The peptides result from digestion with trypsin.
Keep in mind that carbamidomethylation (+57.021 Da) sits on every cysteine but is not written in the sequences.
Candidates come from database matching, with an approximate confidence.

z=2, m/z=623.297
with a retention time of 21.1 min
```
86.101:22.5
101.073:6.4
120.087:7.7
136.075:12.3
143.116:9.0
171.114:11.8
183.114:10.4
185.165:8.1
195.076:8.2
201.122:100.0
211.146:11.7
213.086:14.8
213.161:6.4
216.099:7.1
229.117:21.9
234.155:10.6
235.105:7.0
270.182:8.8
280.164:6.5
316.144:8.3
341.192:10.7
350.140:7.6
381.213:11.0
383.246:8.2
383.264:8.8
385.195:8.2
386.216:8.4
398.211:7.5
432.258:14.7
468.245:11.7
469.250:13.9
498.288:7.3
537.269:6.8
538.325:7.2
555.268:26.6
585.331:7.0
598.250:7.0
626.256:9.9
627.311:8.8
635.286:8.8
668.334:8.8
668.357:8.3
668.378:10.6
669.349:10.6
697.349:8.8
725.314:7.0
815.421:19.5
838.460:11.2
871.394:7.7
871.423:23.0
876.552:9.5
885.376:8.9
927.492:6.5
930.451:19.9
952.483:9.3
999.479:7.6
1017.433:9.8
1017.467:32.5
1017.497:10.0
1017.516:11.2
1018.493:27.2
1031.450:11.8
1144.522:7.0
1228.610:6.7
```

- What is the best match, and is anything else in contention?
  DLSDFLSSFSK (very strong)

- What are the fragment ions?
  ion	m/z
a(2)	201.122
y(5)	555.268
b(2)	229.117
y(8)	930.451
y(7)	815.421
y(4)	468.245
y(3)	381.213
y(9)	1017.497
y(6)	668.357
b(3)	316.144
y(9)-H2O	999.479
y(5)-H2O	537.269

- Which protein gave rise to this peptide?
  Ribosomal RNA small subunit methyltransferase H (rsmH, A0ABD4B4S9, Helicobacter pylori), residues 185 to 195.

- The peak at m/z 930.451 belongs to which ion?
  You are looking at y(8) at m/z 930.451, which corresponds to the last 8 residues (DFLSSFSK), charge 1+.